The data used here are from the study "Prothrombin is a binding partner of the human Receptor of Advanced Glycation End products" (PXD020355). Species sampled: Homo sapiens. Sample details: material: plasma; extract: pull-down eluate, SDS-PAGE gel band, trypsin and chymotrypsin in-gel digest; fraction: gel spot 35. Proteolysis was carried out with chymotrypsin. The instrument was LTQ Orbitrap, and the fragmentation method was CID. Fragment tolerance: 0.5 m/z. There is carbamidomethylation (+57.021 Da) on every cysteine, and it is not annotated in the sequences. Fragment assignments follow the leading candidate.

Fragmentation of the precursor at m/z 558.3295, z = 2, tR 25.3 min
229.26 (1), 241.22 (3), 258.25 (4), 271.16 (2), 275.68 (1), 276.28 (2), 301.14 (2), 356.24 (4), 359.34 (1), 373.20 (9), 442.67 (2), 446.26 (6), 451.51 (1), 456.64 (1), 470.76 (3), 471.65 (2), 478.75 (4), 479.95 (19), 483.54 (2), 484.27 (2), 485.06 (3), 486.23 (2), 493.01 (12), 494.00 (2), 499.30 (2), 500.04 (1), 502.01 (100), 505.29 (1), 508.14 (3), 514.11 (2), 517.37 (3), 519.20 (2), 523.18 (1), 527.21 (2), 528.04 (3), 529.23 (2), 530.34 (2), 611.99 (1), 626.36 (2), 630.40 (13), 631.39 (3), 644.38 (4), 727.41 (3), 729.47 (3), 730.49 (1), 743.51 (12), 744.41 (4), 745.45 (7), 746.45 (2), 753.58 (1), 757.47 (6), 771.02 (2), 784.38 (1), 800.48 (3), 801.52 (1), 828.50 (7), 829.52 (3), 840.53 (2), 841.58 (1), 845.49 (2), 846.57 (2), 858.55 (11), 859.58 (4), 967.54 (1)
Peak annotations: 630.40: y6+, 743.51: y7+, 858.55: y8+, 258.25: b2+, 373.20: b3+, 644.38: b6+, 757.47: b7+, 828.50: b8+, 493.01: b9++, 241.22: b2-NH3+, 356.24: b3-NH3+, 729.47: a7+, 800.48: a8+, 631.39: y6+ iso1, 744.41: y7+ iso1, 829.52: b8+ iso1, 859.58: y8+ iso1
Possible sequences: {"TRDLASIARL": "99%"}
Modifications: none; Elemental formula: C47H86N16O15; Matched intensity: 33%; Backbone bonds with an ion: 7 of 9; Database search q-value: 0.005